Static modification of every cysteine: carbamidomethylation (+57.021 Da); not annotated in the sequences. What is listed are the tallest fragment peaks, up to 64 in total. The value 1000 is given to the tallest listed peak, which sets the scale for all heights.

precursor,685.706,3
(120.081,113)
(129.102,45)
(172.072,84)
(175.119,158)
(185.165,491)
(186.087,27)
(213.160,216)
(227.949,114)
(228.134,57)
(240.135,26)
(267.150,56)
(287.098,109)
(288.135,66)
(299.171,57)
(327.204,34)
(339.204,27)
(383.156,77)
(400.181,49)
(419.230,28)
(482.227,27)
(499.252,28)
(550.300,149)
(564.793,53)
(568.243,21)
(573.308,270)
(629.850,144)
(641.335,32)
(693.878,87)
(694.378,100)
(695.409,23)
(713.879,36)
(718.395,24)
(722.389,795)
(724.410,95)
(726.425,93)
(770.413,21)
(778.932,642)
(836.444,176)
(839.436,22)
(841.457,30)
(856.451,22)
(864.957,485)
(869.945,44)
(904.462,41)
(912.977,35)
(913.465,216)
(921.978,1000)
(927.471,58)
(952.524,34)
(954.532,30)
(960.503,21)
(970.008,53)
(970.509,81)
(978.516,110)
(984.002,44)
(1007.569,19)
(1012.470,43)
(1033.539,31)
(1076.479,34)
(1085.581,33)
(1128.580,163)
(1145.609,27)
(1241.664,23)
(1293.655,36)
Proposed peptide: VLNGDLGQLPAGVRDFVER
Confidence in the match: high, 99%
Also possible: none in contention
Intensity explained: 83% | Bonds covered: 11 of 18 | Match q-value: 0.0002 | Measured neutral mass: 2054.096 Da
Peak annotations: imm F = 120.081, int(NG) = 172.072, y1 = 175.119, a2 = 185.165, int(GQ) = 186.087, b2 = 213.160, int(LN) = 228.134, int(NGD) = 287.098, int(LGQ) = 299.171, b3 = 327.204, int(QLP) = 339.204, int(LNGD) = 400.181, b5-NH3 = 482.227, b5 = 499.252, y4 = 550.300, y10-NH3++ = 564.793, y10++ = 573.308, y11++ = 629.850, y12++ = 693.878, y12++ isotope = 694.378, y13-NH3++ = 713.879, y13++ = 722.389, y14-NH3++ = 770.413, y14++ = 778.932, y15++ = 836.444, y16-NH3++ = 856.451, y16++ = 864.957, y17-H2O++ = 912.977, y17-NH3++ = 913.465, y17++ = 921.978, y18-NH3++ = 970.008, y18-NH3++ isotope = 970.509, y18++ = 978.516, y10-NH3 = 1128.580, y10 = 1145.609, y11-NH3 = 1241.664

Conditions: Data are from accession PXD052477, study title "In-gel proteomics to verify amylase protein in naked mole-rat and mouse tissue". Species in the dataset: Mus musculus and Heterocephalus glaber. Tissue homogenized in RIPA, SDS-PAGE, gel bands (22-65 kDa) excised, reduced, alkylated, trypsin digested, StageTip cleanup; nanoLC C18 on Orbitrap Exploris 480 with FAIMS (-40/-60 V), DDA top 12. Sample details: extract: in-gel tryptic digest. The sample was digested using trypsin. Fragmentation: HCD; instrument: Orbitrap Exploris 480.